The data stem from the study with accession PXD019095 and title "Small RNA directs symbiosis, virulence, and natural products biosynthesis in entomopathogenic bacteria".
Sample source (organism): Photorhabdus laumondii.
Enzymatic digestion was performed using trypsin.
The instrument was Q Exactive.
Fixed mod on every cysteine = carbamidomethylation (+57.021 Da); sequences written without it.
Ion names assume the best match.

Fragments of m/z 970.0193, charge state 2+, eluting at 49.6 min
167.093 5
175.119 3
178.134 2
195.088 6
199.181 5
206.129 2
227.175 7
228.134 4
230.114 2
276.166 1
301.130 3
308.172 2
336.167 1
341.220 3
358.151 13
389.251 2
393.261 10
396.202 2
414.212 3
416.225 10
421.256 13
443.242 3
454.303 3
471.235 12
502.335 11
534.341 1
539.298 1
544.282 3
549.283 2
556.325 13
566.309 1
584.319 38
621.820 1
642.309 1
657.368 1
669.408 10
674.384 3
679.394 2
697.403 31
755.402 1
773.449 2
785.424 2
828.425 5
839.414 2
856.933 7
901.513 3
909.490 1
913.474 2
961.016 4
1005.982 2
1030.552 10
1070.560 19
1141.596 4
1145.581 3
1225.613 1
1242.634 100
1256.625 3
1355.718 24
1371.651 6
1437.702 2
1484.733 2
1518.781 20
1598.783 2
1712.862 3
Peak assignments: y11 at 1242.63 | b5 at 584.32 | b6 at 697.40 | y12 at 1355.72 | y13 at 1518.78 | b4 at 421.26 | a5 at 556.33 | int GHY at 358.15 | int IGHY at 471.24 | y4 at 502.34 | a6 at 669.41 | y9 at 1030.55 | a4 at 393.26 | b2 at 227.18 | y15^2+ at 856.93 | int GH at 195.09 | int GH-CO at 167.09 | a2 at 199.18 | y14^2+ at 828.43 | p-H2O^2+ at 961.02 | int QV at 228.13 | y8 at 901.51 | int HY at 301.13 | y10 at 1145.58 | y6 at 674.38 | y1 at 175.12 | y15 at 1712.86 | int HYI at 414.21 | b13 at 1437.70 | int IGH at 308.17 | b6-H2O at 679.39 | y3 at 389.25 | y7 at 773.45 | y16^2+ at 913.47 | y11-NH3 at 1225.61 | y11^2+ at 621.82 | b8 at 909.49 | y2 at 276.17 | b5-H2O at 566.31
Best hit: LIGHYIPDEQVGDILTR
Assignment confidence: 99%
Alternatives: none
Formula: C87H139N23O27 | Error: +1.5 ppm | Bonds covered: 15 of 16 | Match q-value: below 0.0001 | Measured neutral mass: 1938.024 Da